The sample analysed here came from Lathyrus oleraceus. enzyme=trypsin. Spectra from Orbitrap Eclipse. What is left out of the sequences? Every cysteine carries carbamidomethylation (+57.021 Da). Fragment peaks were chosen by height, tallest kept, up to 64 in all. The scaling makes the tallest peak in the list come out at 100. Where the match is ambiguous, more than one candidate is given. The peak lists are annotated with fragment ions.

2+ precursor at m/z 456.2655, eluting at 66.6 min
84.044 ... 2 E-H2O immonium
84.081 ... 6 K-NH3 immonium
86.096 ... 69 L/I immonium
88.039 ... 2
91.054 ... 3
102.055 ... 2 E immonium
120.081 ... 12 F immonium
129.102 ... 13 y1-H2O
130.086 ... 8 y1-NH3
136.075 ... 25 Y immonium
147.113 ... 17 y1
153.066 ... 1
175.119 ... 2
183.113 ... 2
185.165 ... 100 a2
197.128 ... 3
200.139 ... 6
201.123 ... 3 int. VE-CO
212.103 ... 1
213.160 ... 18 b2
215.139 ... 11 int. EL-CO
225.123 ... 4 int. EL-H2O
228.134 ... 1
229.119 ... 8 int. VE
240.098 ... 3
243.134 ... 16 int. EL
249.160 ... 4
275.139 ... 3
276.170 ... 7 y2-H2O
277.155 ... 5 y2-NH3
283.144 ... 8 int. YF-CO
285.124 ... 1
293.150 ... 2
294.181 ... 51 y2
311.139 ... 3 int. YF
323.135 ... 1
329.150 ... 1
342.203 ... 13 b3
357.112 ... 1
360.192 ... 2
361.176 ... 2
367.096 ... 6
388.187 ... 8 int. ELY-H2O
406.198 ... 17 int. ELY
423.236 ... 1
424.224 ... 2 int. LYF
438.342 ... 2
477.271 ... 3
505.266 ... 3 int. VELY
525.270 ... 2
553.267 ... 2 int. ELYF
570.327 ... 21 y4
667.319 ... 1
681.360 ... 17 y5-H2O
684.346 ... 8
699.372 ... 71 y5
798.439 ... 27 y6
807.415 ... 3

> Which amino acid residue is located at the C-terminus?
Lysine, K.

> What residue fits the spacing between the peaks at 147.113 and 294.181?
A residue mass of 147.068, that of phenylalanine (F), matches the observed gap of 147.068.

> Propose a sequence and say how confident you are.
LVELYFK, firm, 98%

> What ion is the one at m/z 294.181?
Assignment for m/z 294.181: y2, i.e. the last 2 residues (FK), charge 1+.

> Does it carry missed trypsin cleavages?
None present.